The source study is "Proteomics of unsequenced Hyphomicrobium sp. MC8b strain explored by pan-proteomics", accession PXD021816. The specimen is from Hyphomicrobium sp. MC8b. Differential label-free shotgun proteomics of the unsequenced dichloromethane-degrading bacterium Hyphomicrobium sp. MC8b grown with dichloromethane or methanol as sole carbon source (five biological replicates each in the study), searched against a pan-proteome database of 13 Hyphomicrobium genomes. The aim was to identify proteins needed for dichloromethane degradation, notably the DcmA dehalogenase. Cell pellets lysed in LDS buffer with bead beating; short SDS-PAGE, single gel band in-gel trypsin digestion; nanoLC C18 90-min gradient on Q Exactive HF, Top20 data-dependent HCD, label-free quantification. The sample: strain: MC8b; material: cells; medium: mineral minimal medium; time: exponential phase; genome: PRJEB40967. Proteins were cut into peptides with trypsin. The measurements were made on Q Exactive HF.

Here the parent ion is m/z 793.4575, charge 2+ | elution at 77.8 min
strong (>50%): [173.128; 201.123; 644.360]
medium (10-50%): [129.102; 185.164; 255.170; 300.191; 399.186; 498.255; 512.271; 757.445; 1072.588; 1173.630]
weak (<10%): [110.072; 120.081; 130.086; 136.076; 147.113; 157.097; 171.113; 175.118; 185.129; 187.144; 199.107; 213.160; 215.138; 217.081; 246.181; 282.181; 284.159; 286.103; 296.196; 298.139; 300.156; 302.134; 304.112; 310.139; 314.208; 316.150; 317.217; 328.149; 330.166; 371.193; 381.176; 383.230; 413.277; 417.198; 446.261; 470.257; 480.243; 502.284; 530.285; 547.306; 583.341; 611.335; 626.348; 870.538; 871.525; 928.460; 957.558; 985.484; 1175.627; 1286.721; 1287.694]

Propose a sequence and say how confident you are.
SLVITDSILPTEAVK [0.99]

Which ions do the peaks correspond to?
147.113: y1 +K
246.181: y2 +V
317.217: y3 +A
446.261: y4 +E
547.306: y5 +T
644.360: y6 +P
757.445: y7 +L
957.558: y9 +SI
1072.588: y10 +D
1173.630: y11 +T
1286.721: y12 +I
201.123: b2 +SL
300.191: b3 +V
413.277: b4 +I
129.102: y1-H2O
130.086: y1-NH3
530.285: y5-NH3
626.348: y6-H2O
282.181: b3-H2O
611.335: b6-H2O
173.128: a2
171.113: int AV
185.164: int LV-CO
187.144: int IT-CO
199.107: int PT
213.160: int LV
215.138: int IT
217.081: int TD
286.103: int TDS-H2O
296.196: int VIT-H2O
298.139: int DSI-H2O
300.156: int EAV
302.134: int TEA
304.112: int TDS
310.139: int PTE-H2O
314.208: int VIT
316.150: int DSI
328.149: int PTE
330.166: int ITD
399.186: int PTEA
417.198: int ITDS
498.255: int PTEAV